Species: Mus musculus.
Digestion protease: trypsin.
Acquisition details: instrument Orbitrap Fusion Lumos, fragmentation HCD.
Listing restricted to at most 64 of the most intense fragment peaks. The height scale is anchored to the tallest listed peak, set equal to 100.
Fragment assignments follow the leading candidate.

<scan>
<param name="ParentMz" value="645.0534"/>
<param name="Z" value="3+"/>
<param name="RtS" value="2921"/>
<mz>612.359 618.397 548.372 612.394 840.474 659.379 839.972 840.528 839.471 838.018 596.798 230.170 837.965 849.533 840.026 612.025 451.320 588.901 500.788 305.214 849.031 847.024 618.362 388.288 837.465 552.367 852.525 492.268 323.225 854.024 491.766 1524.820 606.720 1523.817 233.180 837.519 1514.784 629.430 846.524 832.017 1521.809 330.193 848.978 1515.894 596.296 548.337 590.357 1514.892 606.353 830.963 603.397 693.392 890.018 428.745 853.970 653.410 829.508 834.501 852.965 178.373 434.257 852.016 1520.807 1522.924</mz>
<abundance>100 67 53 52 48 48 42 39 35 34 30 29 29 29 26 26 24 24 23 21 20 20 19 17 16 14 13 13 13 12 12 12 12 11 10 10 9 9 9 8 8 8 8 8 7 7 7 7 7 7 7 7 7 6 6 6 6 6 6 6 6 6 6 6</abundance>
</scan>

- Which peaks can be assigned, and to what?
  305.214 is tag ion | 330.193 is b3-H3PO4++ | 434.257 is b1 | 451.320 is y1 | 548.372 is y2 | 588.901 is y5++ | 590.357 is b2 | 612.394 is precursor-H3PO4+++ | 659.379 is b3-H3PO4 | 693.392 is b6++

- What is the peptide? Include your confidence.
  [+304.2071]-ERS[+79.9663]PVK[+304.2071]PK[+304.2071]
Confidence in the match: 99%
Runners-up: none in contention

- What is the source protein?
  RNA-binding protein 15 (Rbm15, Q0VBL3), residues 49 to 56.

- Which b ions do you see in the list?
  b1, b2 and b6.

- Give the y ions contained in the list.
  y1, y2 and y5.

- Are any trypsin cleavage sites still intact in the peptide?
  The count is 1, after R2.